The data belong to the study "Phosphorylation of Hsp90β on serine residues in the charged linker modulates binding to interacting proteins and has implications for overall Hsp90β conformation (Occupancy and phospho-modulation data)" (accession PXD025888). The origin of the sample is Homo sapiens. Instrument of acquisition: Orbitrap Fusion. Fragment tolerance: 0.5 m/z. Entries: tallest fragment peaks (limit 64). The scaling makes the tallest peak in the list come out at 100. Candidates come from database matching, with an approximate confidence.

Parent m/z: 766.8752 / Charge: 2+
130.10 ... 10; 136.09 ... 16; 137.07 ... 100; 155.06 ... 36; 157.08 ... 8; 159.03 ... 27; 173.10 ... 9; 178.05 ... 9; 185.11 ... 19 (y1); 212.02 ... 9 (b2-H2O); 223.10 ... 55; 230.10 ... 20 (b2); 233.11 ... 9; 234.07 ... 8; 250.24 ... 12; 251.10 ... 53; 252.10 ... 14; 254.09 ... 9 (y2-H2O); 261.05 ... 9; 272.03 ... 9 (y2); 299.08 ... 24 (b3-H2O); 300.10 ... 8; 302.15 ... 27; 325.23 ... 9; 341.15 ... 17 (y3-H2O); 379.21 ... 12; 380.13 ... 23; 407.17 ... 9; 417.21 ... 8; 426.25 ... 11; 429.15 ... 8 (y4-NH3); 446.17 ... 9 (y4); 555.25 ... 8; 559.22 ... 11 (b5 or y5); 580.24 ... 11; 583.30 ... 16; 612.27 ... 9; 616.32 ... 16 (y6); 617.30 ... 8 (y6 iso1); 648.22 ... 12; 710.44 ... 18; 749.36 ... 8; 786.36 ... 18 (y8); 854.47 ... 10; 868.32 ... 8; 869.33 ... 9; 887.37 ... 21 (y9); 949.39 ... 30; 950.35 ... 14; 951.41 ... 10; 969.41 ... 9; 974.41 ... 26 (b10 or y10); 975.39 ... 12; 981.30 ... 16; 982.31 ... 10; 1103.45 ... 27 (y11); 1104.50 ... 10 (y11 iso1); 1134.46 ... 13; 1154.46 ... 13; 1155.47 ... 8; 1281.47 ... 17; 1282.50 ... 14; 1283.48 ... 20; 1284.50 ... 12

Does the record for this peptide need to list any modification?
Yes, the following: a heavy SILAC label on R15.

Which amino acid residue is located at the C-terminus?
R, that is, arginine.

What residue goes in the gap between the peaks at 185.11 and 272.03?
Peak-to-peak difference 86.92; matches serine (S), residue mass 87.03.

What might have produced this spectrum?
NDSLESTGLGLSSSR(+10)
ID confidence: 99%

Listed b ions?
b2.

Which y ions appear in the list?
y1, y2, y4, y6, y8, y9 and y11.